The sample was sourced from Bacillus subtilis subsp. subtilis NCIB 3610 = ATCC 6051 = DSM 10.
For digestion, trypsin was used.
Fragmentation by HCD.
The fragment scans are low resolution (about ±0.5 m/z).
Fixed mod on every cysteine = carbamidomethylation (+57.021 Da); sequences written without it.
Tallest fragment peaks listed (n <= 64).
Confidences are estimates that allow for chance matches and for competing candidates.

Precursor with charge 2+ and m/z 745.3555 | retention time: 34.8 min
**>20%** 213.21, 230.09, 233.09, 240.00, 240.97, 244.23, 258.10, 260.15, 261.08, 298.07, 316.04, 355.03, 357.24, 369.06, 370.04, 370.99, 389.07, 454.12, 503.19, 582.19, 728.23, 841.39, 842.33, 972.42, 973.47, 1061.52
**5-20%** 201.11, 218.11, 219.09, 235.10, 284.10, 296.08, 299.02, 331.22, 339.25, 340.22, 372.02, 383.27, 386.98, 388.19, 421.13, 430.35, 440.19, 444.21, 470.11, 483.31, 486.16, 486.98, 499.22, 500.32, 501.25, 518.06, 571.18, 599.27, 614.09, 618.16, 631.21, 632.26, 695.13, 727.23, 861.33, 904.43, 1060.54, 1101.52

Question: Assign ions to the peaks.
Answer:
* 260.15 = y_2 +IK
* 388.19 = y_3 +Q
* 503.19 = y_4 +D
* 841.39 = y_7 +PLQ
* 421.13 = y_7(2+)
* 972.42 = y_8 +M
* 1101.52 = y_9 +E
* 261.08 = b_2 +ME
* 389.07 = b_3 +Q
* 518.06 = b_4 +E
* 486.16 = y_4-NH3
* 370.99 = b_3-H2O
* 728.23 = b_6-H2O
* 233.09 = a_2
* 631.21 = y_5 or b_5-H2O
* 842.33 = y_7 13C

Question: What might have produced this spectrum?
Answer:
1. MEQEMPLQDQIK [confident, 99%]

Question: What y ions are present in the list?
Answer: y2, y3, y4, y7, y8 and y9.